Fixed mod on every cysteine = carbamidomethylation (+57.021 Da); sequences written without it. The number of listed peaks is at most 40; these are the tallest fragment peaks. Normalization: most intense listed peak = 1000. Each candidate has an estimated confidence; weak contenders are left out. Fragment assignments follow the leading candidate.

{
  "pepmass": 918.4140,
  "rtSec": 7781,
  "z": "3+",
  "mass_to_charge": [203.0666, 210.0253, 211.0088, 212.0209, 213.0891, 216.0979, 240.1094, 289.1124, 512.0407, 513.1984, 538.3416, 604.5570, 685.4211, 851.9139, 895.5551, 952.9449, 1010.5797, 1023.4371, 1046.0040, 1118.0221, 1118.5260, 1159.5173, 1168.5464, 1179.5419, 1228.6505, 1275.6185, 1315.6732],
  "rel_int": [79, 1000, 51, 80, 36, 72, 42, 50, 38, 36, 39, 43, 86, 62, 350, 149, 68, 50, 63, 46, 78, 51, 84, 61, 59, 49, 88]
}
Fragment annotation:
* 538.3416 = y4
* 685.4211 = y5
* 895.5551 = y7
* 1010.5797 = y8
* 1228.6505 = y10
* 1315.6732 = y11
* 851.9139 = y15 2+
* 952.9449 = y17 2+
* 1046.0040 = y19 2+
* 1118.0221 = y21 2+
* 1168.5464 = y22 2+
* 203.0666 = b2
* 213.0891 = int DP
* 216.0979 = int SQ
* 1118.5260 = y21 2+ iso1
Top hit: SDSQTGSSVSDGSDQSSMDPIFHLLR
Assignment confidence: 0.90
Runners-up: none in contention
Modified residues: none; Molecular formula: C112H177N33O46S; Calculated monoisotopic mass: 2752.2246 Da; Mass error: -1.6 ppm; Backbone bonds with an ion: 12 of 25; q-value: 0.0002; Observed mass: 2752.220 Da

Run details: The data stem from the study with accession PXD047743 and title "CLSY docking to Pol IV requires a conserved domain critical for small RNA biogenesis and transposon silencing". The biological material was derived from Arabidopsis thaliana. Conditions of this sample: material: flowers, immunoprecipitated. Enzymatic digestion was performed using trypsin. MS used: Q Exactive.